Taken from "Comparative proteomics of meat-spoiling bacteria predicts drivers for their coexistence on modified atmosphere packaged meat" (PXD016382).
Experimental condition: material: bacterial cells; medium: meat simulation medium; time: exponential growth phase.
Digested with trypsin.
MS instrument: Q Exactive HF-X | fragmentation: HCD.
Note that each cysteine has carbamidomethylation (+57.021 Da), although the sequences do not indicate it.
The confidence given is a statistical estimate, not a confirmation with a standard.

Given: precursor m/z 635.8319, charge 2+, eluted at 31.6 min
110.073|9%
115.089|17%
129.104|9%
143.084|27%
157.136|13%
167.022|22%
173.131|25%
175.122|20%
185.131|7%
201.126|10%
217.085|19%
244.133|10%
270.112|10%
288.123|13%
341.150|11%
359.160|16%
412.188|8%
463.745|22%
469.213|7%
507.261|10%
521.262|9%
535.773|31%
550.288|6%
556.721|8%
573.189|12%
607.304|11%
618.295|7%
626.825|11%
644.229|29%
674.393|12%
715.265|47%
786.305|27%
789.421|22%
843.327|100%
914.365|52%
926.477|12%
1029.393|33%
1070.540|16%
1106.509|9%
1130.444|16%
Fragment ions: y10++ 535.773, a2 173.131, y8++ 463.745, y7 789.421, y1 175.122, y10 1070.540, y8 926.477, y6 674.393, prec-H2O++ 626.825, b2 201.126, y9++ 507.261, imm(H) 110.073
Candidates:
#1 SLGSHDSEIAVR, very high
Modified residues: none
Elemental formula: C52H87N17O20
Theoretical neutral mass: 1269.6313 Da